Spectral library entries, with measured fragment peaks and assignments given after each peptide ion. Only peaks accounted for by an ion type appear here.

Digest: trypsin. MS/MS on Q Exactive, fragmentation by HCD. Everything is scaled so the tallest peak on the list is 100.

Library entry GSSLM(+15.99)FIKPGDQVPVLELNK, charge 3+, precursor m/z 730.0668
120.081	22	imm. F
129.102	58	y1-H2O
130.087	7	y1-NH3
147.113	11	y1
214.082	25	b3-H2O
232.092	9	b3
261.156	17	y2
270.109	11	internal PGD
310.211	7	internal PVL
327.166	9	b4-H2O
345.175	7	b4
374.239	16	y3
398.167	15	internal PGDQ
406.747	27	y7++
408.192	19	internal LM(+15.99)F
428.214	6	b5-CH4SO
439.256	24	internal PVLE
497.232	15	internal PGDQV
503.280	14	y4
552.338	9	internal PVLEL
616.364	24	y5
654.861	9	y12++
688.368	6	b7-CH4SO
715.437	8	y6
718.903	11	y13++
734.356	6	b7-H2O
795.459	6	y7-NH3
812.486	100	y7
1308.726	16	y12
Probability correct: 0.90

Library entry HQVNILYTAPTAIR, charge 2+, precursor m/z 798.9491
110.071	100	imm. H
136.076	8	imm. Y
158.093	4	y1-NH3
175.119	30	y1
200.139	16	internal QV-CO
228.135	12	internal QV
248.113	16	b2-H2O
249.098	50	b2-NH3
266.124	93	b2
327.202	4	internal VNI
342.176	7	internal QVN
347.181	34	b3-H2O
365.193	21	b3
438.234	6	y8-NH3++
442.276	49	y4-H2O
455.262	6	internal QVNI
479.232	19	b4
540.316	10	y5-NH3
592.320	20	b5
628.376	14	y6
705.406	9	b6
729.423	34	y7
892.486	53	y8
1005.570	65	y9
1040.554	5	b9
1118.660	19	y10
1215.660	4	y11-NH3
1232.698	52	y11
1331.766	76	y12
1442.798	5	y13-NH3
1459.829	15	y13
Probability correct: 0.99

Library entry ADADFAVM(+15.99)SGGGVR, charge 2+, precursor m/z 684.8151
120.081	51	imm. F
159.076	31	a2
175.119	32	y1
187.071	92	b2
230.112	9	a3
258.108	34	b3
302.098	28	internal DAD
334.139	44	internal ADF
355.121	12	b4-H2O
373.132	45	b4
388.228	11	y4
405.174	24	internal ADFA
445.251	30	y5
449.163	12	internal DADF
492.206	11	a5
502.190	10	b5-H2O
520.207	20	b5
532.283	75	y6
591.238	15	b6
615.319	86	y7-CH4SO
679.318	100	y7
714.388	93	y8-CH4SO
778.385	77	y8
785.424	97	y9-CH4SO
849.424	90	y9
932.494	43	y10-CH4SO
996.493	26	y10
1047.519	28	y11-CH4SO
1111.513	13	y11
Probability correct: 0.99